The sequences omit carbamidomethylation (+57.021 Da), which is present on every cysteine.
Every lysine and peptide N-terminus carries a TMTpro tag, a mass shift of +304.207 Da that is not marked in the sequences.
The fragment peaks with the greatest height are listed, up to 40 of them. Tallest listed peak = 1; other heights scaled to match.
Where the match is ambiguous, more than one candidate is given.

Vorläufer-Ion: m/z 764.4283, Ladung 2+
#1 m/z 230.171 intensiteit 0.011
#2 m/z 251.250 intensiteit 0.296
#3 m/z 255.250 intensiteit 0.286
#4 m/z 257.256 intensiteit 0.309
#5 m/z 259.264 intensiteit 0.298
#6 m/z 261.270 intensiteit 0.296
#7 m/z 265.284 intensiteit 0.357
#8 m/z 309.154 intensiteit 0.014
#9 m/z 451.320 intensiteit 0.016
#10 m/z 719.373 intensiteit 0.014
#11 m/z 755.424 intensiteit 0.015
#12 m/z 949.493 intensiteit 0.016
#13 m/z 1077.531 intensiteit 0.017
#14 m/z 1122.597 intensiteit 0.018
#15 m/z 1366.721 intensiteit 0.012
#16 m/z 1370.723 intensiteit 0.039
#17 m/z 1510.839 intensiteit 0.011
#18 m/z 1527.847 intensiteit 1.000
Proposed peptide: TGPGTTEEK
ID confidence: good, 90%
Molecular formula: C53[13C]14H112N12[15N]4O23
Theoretical neutral mass: 1526.8437 Da
Matched intensity: 35%
Bonds covered: 2 of 8
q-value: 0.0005
Measured neutral mass: 1526.842 Da
Interpreted peaks: y1 (451.320) | prec-H2O 2+ (755.424) | b8 (1077.531) | y8 (1122.597) | prec (1527.847)

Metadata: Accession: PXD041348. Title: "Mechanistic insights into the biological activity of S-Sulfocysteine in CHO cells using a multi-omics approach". Organism(s): Cricetulus griseus. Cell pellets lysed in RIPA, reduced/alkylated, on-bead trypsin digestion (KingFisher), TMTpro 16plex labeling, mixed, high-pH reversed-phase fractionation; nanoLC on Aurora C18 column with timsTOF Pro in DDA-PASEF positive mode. Sample details: run type: fraction series; strain: CHO-K1 GS; material: cells; extract: tryptic peptides, high pH reversed-phase fraction; fraction: fraction 2. Enzyme: trypsin. Which instrument? timsTOF Pro.